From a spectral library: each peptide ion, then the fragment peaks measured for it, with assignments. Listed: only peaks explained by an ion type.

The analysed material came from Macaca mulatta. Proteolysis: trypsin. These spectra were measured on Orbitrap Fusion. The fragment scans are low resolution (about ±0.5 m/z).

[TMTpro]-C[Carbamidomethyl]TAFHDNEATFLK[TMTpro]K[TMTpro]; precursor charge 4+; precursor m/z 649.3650
<peaks>
442.4: 31 y2^2
451.4: 46 y1
461.3: 27 b5^2
575.8: 38 b7^2
637.4: 53 b3
640.3: 100 b8^2
675.8: 78 b9^2
723.0: 37 y7^2
726.5: 31 b10^2
780.1: 76 y8^2
784.5: 76 b4
785.4: 44 b4 13C
837.5: 48 y9^2
</peaks>
How sure: 0.99